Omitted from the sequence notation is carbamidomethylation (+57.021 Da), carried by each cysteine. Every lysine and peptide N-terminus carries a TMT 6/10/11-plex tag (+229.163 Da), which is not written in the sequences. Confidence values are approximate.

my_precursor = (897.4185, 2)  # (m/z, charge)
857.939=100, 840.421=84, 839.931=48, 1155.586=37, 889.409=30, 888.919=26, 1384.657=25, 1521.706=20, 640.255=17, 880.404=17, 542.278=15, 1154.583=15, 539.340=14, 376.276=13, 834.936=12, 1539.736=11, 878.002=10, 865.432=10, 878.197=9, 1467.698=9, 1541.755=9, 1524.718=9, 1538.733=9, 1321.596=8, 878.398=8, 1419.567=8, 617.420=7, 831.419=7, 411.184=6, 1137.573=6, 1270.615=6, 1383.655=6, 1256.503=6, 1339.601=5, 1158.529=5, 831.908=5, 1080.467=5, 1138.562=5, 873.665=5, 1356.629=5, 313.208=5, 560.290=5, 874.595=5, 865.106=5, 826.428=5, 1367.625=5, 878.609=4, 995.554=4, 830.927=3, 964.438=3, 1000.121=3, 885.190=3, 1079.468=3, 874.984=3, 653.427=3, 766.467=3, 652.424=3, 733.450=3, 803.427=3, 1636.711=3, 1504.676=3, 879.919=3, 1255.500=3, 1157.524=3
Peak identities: y1 376.276, b1 411.184, y2 539.340, b3-H3PO4 542.278, b3 640.255, y3 652.424, y4 766.467, y7 1154.583, b8-H3PO4 1157.524, b8 1255.500, y9 1383.655
Proposed sequence: T[Phospho]NDCNNNIYK
Probability: 0.99
Also possible: none close
PTMs: phosphorylation on T1
Monoisotopic mass: 1792.8221 Da
Explained intensity: 13%
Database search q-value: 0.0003
From protein: Ubiquitin-like protein, putative (PF3D7_1132000, Q8II45)
Protein positions: 182-191
Protein's organism: Plasmodium falciparum
Neutral mass: 1792.822 Da

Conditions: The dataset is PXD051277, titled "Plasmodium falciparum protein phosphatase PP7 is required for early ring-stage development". Sample from Plasmodium falciparum 3D7. Sample conditions: strain: 3D7 DiCre PP7-HA:loxP; material: schizonts (saponin-lysed parasite pellet); medium: RPMI 1640 with Albumax II in human erythrocytes; extract: SMOAC phosphopeptide enrichment, basic reversed-phase fractionation; tmt channels: vehicle (DMSO) vs rapamycin-induced PP7 disruption, 5 each; fraction: fraction 4. Digestion enzyme: trypsin. Spectra were acquired by CID fragmentation; the instrument was Orbitrap Eclipse.